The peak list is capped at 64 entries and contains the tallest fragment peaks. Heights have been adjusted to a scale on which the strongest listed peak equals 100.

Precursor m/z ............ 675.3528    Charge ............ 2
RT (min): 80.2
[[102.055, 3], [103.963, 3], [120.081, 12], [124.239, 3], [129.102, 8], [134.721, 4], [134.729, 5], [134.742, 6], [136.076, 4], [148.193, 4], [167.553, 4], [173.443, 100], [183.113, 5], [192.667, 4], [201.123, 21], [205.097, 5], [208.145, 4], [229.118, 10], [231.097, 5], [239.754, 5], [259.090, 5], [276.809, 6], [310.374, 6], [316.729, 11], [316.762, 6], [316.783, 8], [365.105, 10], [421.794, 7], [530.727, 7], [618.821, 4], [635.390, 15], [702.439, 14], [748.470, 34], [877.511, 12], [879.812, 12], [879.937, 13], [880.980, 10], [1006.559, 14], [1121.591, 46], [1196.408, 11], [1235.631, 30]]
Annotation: 635.390: y5 | 748.470: y6 +L | 877.511: y7 +E | 1006.559: y8 +E | 1121.591: y9 +D | 229.118: b2 +VE | 201.123: a2 | 102.055: imm E | 120.081: imm F
Match: VEDEELTRIFV, probability 99%
Precursor mass error: +2.7 ppm; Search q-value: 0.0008; Species: Homo sapiens; Order not shown by the fragments: V1-E2, T7-V11

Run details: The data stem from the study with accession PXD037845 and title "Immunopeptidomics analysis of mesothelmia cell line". Sampled organism(s): Homo sapiens. Was there a digestion step? No, the peptides were measured without protease treatment. The experiment used Orbitrap Fusion as its mass spectrometer.